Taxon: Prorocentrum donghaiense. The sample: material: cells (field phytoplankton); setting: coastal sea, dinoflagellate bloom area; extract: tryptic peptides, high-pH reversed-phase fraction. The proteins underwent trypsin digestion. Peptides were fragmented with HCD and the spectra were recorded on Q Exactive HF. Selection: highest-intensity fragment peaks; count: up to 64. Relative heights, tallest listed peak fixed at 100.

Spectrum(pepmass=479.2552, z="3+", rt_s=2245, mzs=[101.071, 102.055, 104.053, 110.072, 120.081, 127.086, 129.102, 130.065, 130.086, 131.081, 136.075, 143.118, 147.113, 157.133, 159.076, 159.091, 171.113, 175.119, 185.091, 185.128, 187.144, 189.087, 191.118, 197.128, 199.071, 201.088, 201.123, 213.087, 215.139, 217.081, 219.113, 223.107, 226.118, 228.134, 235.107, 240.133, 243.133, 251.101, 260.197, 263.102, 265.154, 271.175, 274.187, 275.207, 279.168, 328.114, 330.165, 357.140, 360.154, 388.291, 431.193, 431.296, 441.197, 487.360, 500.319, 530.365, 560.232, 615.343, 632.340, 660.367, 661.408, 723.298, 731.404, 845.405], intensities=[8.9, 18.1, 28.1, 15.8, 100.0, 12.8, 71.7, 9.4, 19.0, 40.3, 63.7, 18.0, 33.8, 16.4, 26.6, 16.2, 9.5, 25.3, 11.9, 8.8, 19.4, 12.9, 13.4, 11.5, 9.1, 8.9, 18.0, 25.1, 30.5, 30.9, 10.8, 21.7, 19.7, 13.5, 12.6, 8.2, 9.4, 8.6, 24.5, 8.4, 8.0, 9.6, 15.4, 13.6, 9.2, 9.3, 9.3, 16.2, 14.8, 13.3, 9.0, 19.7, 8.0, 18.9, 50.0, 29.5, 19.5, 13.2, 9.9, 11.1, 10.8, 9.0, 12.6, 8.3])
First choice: SASELTDAMVK[Carbamyl]LK
Conf.: good
Mods: carbamylation on K11; Monoisotopic mass: 1434.7388 Da; Mass error: +3.4 ppm; Share of listed intensity explained: 29%; Cleavages seen: 6 of 12; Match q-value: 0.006; Protein: Phosphoribulokinase, chloroplastic (PCOR1329_LOCUS50215, A0ABN9UNS3); Measured neutral mass: 1434.744 Da
Fragment matches: y1 (147.113) | y2 (260.197) | y3 (431.296) | y4 (530.365) | y5 (661.408) | b2 (159.076) | y1-H2O (129.102) | y1-NH3 (130.086) | b4-H2O (357.140) | a2 (131.081) | int(SEL) (330.165) | immonium E (102.055) | immonium M (104.053)